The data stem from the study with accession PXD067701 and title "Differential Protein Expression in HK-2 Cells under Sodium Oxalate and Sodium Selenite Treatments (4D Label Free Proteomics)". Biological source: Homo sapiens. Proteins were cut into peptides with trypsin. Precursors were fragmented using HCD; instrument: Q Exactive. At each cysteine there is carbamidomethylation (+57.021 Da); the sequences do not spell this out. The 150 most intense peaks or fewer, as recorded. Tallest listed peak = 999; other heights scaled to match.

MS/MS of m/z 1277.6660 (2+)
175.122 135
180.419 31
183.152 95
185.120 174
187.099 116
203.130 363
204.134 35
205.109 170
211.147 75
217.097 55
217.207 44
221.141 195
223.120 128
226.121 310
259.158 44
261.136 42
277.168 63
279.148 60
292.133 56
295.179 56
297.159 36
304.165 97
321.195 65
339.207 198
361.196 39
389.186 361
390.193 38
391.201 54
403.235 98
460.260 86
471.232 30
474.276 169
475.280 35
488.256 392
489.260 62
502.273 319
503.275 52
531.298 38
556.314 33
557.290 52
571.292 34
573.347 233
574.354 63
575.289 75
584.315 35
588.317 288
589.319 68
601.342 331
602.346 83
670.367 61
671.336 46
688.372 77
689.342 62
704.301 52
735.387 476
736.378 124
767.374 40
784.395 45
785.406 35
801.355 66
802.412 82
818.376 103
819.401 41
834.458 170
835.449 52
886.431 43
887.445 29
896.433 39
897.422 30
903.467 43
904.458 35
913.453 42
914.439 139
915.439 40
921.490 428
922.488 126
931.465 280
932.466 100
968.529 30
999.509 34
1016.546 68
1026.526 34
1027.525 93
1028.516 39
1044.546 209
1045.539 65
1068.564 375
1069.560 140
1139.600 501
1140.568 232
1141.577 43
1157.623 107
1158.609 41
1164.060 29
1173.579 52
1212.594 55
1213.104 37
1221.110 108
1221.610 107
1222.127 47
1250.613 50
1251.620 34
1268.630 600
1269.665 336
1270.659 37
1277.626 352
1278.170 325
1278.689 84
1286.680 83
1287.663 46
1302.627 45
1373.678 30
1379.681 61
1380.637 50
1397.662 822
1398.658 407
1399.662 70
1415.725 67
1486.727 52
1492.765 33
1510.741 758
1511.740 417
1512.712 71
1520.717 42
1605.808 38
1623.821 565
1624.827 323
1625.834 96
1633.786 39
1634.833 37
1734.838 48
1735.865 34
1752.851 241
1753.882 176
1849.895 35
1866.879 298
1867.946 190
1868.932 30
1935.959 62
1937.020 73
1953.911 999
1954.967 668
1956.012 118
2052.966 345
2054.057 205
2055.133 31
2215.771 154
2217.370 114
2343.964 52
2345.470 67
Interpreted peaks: 1268.630 y11, 1139.600 y10, 735.387 y6, 921.490 y8, 488.256 internal PQYV, 1068.564 y9, 389.186 internal PQY, 1269.665 b11-NH3, 601.342 b5, 502.273 b4, 226.121 internal PQ, 588.317 y5, 931.465 b8, 573.347 a5, 1044.546 b9, 339.207 b3, 834.458 y7, 474.276 a4, 1069.560 y9 13C, 914.439 b8-NH3, 175.122 y1, 922.488 y8 13C, 1221.110 y21++, 1157.623 b10, 1221.610 y21++ 13C, 932.466 b8 13C, 403.235 y3, 304.165 y2, 183.152 a2, 1027.525 b9-NH3, 602.346 b5 13C, 1286.680 b11, 802.412 b7, 688.372 b6, 575.289 internal PQYVS, 211.147 b2, 589.319 y5 13C, 1016.546 a9, 1415.725 b12, 321.195 b3-H2O, 574.354 a5 13C, 1935.959 y17-H2O, 489.260 internal PQYV 13C, 670.367 b6-H2O, 1379.681 y12-H2O, 292.133 internal QY, 1212.594 y21-NH3++, 391.201 internal QYV, 503.275 b4 13C, 1250.613 y11-H2O, 903.467 y8-H2O, 913.453 b8-H2O, 915.439 b8-NH3 13C, 531.298 y4, 390.193 internal PQY 13C, 1270.659 b11-NH3 13C, 1213.104 y21-NH3++ 13C, 1849.895 y16-NH3, 584.315 b5-NH3, 475.280 a4 13C, 904.458 y8-NH3, 1026.526 b9-H2O, 1735.865 y15-NH3, 1251.620 y11-H2O 13C, 571.292 y5-NH3, 1492.765 y13-H2O, 1164.060 y20-NH3++
Sequences that fit: {"LPQYVSNELLEEAFSVFGQVER": "99%"}
PTMs: none
Molecular formula: C116H176N28O37
Precursor error: +16.6 ppm
From protein: Non-POU domain-containing octamer-binding protein (NONO, Q15233)
Residues: 155-176
Species: Homo sapiens
Peptide ends: one end was not made by the enzyme
Residues whose order the peaks leave open: none